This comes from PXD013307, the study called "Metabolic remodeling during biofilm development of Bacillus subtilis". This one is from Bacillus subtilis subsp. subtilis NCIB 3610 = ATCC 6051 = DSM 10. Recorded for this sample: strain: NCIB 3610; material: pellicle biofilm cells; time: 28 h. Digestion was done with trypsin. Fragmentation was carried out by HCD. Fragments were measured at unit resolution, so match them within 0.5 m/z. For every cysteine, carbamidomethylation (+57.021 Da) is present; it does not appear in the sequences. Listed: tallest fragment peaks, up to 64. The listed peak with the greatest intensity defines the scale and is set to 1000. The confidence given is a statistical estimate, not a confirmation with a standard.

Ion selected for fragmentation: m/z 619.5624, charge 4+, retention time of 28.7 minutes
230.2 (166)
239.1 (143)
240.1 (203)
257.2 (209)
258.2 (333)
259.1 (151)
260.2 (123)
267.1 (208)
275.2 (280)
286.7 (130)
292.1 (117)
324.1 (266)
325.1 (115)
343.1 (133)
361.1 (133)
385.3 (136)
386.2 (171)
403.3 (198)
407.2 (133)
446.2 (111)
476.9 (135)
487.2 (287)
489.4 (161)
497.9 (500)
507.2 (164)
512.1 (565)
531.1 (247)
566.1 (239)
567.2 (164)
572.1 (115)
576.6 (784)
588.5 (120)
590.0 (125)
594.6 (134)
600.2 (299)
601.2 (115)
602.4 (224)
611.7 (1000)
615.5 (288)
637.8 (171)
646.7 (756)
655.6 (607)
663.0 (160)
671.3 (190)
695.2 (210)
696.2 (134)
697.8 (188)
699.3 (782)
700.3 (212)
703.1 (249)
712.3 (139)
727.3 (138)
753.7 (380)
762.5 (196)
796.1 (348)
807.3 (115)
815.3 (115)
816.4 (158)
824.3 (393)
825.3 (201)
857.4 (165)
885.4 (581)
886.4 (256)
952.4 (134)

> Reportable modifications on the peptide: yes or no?
The answer is no.

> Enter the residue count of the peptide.
The peptide has 20 residues.

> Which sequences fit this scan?
TNRDIVWHEASITKEEYQQK
Probability correct: 99%
Runners-up: none

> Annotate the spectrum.
275.2 [y2], 487.2 [b4], 512.1 [b8++], 566.1 [y4], 576.6 [b9++], 600.2 [b5], 601.2 [b5 iso1], 611.7 [b10++], 655.6 [b11++], 663.0 [y11++], 671.3 [a6], 695.2 [y5], 699.3 [b6], 700.3 [b6 iso1], 712.3 [b12++], 727.3 [y12++], 762.5 [b13++], 796.1 [y13++], 824.3 [y6], 825.3 [y6 iso1], 857.4 [a7], 885.4 [b7], 886.4 [b7 iso1], 952.4 [y7]

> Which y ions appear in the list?
y2, y4, y5, y6, y7, y11, y12 and y13.

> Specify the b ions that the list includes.
b4, b5, b6, b7, b8, b9, b10, b11, b12 and b13.

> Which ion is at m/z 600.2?
The ion b5 accounts for m/z 600.2: the first 5 residues (TNRDI), charge 1+.

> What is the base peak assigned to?
At m/z 611.7 the ion is b10++, which denotes the first 10 residues (TNRDIVWHEA), charge 2+.